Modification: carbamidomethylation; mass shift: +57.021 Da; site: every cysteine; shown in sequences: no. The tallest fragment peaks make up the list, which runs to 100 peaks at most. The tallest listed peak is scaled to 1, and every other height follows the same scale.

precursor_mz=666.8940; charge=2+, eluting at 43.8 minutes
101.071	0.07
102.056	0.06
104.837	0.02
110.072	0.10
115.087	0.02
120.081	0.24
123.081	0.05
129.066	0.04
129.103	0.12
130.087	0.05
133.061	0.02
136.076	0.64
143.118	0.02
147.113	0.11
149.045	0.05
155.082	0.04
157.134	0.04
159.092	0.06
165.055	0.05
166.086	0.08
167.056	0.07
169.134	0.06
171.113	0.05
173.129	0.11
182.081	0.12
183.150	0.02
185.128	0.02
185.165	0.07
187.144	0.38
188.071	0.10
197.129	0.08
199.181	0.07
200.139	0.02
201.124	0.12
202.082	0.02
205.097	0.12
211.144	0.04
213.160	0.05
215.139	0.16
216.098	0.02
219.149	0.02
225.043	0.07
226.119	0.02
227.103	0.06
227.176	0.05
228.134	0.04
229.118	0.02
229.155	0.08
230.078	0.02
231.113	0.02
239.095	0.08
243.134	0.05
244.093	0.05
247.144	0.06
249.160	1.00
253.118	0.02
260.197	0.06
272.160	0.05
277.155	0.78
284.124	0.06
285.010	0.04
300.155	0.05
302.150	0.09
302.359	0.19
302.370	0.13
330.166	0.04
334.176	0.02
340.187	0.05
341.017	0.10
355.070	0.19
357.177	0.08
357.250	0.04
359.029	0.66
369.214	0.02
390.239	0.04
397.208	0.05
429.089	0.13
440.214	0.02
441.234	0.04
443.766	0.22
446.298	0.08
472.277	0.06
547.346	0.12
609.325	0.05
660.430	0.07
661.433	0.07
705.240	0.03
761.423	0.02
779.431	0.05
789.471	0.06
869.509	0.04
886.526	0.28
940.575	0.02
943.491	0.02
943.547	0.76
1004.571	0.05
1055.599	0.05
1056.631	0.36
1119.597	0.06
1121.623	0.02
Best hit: LYIGPEITSVLK
Reliability: very strong
Modifications: none; Molecular formula: C63H105N13O18; Precursor mass error: +2.5 ppm; Explained intensity: 56%; Bond coverage: 9 of 11; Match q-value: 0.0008; From protein: Membrane protein insertase YidC (yidC, Q5ZR81); Residues: 315-326; Organism: Legionella pneumophila; Precursor neutral mass: 1331.773 Da; Order not fixed by the main ion series: L1-Y2, S9-V10
Explained peaks: imm(E) = 102.06, y1-H2O = 129.10, y1-NH3 = 130.09, imm(Y) = 136.08, internal IG-CO = 143.12, y1 = 147.11, internal GP = 155.08, internal IG = 171.11, internal VL-CO = 185.17, internal IT-CO = 187.14, internal IT-H2O = 197.13, internal VL = 213.16, internal IT = 215.14, internal PE = 227.10, internal EI = 243.13, a2 = 249.16, y2 = 260.20, b2 = 277.16, internal GPE = 284.12, internal YIG = 334.18, internal PEI = 340.19, b3 = 390.24, internal IGPE = 397.21, internal PEIT = 441.23, y8 2+ = 443.77, y4 = 446.30, y9 2+ = 472.28, y5 = 547.35, y6 = 660.43, y7 = 789.47, y8 = 886.53, y9 = 943.55, y10 = 1056.63

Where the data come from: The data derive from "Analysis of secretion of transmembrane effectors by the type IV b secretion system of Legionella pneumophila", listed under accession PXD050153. Sample species: Legionella pneumophila. enzyme=trypsin. Acquisition details: instrument Q Exactive, fragmentation HCD.